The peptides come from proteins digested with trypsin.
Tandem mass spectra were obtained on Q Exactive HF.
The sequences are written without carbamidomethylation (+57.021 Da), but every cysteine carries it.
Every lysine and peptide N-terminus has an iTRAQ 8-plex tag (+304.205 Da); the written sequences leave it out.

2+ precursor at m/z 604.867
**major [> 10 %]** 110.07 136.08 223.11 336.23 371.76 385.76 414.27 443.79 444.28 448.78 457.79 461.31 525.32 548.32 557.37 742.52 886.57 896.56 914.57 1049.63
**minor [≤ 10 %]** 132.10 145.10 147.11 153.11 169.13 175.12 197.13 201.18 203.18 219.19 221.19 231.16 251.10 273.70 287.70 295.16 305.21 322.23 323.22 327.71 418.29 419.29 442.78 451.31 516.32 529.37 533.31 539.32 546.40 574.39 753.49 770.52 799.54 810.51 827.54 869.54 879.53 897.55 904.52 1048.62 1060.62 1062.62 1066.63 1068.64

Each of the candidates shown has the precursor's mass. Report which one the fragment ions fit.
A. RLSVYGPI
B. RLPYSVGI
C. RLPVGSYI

RLPVGSYI, choice C. Ion matches (b and y): 4 for A, 4 for B and 11 for C.

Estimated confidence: very strong
Peak identities: immonium Y = 136.08; a_6 = 886.57; b_2-NH3 = 557.37; b_6++ = 457.79; b_5++ = 414.27; b_6-H2O = 896.56; int SY-CO = 223.11; a_4 = 742.52; b_6-H2O++ = 448.78; b_1 = 461.31; b_4++ = 385.76; b_6 = 914.57; b_5 = 827.54; intact tag = 305.21; y_2 = 295.16; y_1 = 132.10; int PV-CO = 169.13; b_2 = 574.39; a_2 = 546.40; b_4 = 770.52; a_5 = 799.54; b_5-NH3 = 810.51; b_7++ = 539.32; int SY = 251.10; b_4-NH3 = 753.49; int PV = 197.13; b_6-NH3 = 897.55